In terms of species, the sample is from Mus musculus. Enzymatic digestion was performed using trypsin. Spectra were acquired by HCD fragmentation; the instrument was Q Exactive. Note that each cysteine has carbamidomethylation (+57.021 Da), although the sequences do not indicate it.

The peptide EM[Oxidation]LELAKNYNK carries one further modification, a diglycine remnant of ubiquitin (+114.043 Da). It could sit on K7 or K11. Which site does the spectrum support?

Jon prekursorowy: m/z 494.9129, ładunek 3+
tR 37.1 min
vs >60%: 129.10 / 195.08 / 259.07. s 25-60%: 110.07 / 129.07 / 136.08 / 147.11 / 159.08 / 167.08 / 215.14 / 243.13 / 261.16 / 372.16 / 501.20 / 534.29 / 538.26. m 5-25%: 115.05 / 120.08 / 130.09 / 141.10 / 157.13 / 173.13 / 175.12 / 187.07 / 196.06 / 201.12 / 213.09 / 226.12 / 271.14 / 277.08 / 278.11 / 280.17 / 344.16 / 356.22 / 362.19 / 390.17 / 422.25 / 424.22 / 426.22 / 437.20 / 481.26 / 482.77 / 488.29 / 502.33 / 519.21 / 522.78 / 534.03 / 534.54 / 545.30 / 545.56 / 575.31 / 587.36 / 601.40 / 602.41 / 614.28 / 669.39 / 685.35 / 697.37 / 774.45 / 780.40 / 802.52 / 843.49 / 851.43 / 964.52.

EM[Oxidation]LELAK[GG]NYNK, modified at K7. y1 at 147.11 and y3 at 424.22 can be explained by K7 but not by K11.

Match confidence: 0.99
Peak identities: {"y1-H2O": 129.10, "b2-H2O": 259.07, "y4": 538.26, "y1": 147.11, "b3-H2O": 372.16, "y2": 261.16, "immonium Y": 136.08, "b4-H2O": 501.20, "y1-NH3": 130.09, "y3": 424.22, "y5": 780.40, "b2": 277.08, "y6": 851.43, "y7": 964.52, "b3": 390.17, "b2-CH4SO": 213.09, "y6²⁺": 426.22, "b4": 519.21, "y7²⁺": 482.77, "int(LEL)": 356.22, "b5-H2O": 614.28}